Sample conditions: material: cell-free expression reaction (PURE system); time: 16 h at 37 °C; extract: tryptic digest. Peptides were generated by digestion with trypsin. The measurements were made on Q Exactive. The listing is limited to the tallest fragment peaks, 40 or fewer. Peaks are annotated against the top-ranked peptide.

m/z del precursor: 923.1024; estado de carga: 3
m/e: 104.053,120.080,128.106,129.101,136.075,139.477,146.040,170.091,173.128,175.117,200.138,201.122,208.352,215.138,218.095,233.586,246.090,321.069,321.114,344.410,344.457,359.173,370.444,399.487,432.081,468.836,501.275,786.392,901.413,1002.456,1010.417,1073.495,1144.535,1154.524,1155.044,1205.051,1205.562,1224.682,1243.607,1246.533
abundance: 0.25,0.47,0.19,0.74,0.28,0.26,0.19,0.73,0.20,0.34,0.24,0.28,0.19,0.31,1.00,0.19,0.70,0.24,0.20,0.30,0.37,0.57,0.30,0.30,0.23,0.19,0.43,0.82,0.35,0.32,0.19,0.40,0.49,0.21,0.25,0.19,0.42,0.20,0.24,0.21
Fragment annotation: 175.12 y1, 501.28 y4, 786.39 y7, 901.41 y8, 1002.46 y9, 1073.50 y10, 1144.54 y11, 1243.61 y12, 1154.52 y23^2, 1205.05 y24^2, 246.09 b2, 359.17 b3, 218.10 a2, 215.14 internal IT, 104.05 immonium M, 1205.56 y24^2 iso1
What it could be:
1. NMITGAAQMDGAILVVAATDGPMPQTR + a calcium ion in place of two protons (+37.947 Da) (site open) (confidence 40%)
Measured neutral mass: 2766.285 Da